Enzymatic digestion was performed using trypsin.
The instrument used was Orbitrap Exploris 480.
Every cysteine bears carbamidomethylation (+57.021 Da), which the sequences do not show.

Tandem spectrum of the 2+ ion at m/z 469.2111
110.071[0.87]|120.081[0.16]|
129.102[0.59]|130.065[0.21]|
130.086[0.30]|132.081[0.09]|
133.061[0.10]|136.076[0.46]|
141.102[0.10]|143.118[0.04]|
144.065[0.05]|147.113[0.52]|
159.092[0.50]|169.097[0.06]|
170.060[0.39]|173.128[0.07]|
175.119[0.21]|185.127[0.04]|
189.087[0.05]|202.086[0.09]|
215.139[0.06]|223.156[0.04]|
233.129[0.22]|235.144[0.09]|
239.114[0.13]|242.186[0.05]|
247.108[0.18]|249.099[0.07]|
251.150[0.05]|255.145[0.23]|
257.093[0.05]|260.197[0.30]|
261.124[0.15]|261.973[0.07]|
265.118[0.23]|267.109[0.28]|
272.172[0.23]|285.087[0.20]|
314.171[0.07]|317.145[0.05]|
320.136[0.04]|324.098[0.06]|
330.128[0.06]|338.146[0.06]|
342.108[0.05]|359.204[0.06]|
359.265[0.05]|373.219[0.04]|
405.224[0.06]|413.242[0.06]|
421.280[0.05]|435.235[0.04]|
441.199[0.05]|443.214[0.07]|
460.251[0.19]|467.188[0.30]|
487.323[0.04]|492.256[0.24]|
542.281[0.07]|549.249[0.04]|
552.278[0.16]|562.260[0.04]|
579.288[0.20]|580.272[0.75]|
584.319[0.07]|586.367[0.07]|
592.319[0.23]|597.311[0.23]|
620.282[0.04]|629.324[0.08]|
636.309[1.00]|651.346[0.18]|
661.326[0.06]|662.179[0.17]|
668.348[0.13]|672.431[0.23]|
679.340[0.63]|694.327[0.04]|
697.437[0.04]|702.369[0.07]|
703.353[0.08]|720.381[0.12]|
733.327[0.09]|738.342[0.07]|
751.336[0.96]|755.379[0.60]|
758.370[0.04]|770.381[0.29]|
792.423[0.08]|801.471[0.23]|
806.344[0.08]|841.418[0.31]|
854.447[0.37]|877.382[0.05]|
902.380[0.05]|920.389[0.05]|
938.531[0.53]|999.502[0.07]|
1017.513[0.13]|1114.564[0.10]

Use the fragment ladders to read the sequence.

At charge 2+, a precursor m/z of 469.2111 gives a neutral mass of 936.408 Da.

y ladder (C-terminus first), start = water + proton (19.018):
y1 175.119: +156.101 = R
y2 272.172: +97.053 = P
y3 435.235: +163.063 = Y
y4 492.256: +57.021 = G
y5 579.288: +87.032 = S
y6 636.309: +57.021 = G
y7 751.336: +115.027 = D
Between the last y ion and the whole peptide (MH+): 186.08 = W

The spectrum matches WDGSGYPR, whose calculated mass is 936.409 Da.

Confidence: 99%
Ion assignments: 175.119 = y1 +R; 272.172 = y2 +P; 435.235 = y3 +Y; 492.256 = y4 +G; 579.288 = y5 +S; 636.309 = y6 +G; 751.336 = y7 +D; 255.145 = y2-NH3; 562.260 = y5-NH3; 733.327 = y7-H2O; 136.076 = imm. Y; 159.092 = imm. W
Likely also present: HEAELVLK [z=2] - 147.113 = y1; 260.197 = y2; 267.109 = b2; 338.146 = b3; 359.265 = y3; 467.188 = b4; 580.272 = b5; 672.431 = y6; 679.340 = b6; 792.423 = b7; 801.471 = y7